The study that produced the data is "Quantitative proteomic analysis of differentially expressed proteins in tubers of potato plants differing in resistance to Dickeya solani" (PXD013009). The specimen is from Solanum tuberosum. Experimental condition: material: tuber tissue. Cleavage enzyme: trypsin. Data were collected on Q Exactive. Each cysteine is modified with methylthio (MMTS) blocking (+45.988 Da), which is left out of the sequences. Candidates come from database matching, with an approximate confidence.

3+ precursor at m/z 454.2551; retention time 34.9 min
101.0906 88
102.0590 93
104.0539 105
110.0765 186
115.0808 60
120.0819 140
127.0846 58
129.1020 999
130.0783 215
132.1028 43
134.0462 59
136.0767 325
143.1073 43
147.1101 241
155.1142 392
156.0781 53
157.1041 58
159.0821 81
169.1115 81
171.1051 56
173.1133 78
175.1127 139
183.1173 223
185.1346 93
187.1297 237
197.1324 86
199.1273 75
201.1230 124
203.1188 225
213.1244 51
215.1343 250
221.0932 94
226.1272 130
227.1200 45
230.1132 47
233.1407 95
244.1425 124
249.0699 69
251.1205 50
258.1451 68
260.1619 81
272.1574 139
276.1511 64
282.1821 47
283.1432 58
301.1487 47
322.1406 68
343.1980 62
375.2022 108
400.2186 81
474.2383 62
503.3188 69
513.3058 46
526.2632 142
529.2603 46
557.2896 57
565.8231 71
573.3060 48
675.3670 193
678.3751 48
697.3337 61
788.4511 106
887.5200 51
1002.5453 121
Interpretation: VMKDVLGDKVEK
Chance of being right: 99%
Could also be: n/a
Molecular formula: C59H105N15O19S | Calculated mass: 1359.7432 Da | Error: +0.2 ppm | Explained intensity: 32% | Backbone bonds with an ion: 7 of 11 | Stretches of unproven order: V1-M2, G7-D8, K9-E11
Peak assignments:
m/z 147.1101: y1 +K
m/z 503.3188: y4 +KVE
m/z 675.3670: y6 +GD
m/z 788.4511: y7 +L
m/z 887.5200: y8 +V
m/z 1002.5453: y9 +D
m/z 565.8231: y10(2+) +K
m/z 474.2383: b4
m/z 573.3060: b5 +V
m/z 129.1020: y1-H2O
m/z 258.1451: y2-H2O
m/z 171.1051: b3-H2O(2+)
m/z 203.1188: a2
m/z 104.0539: imm M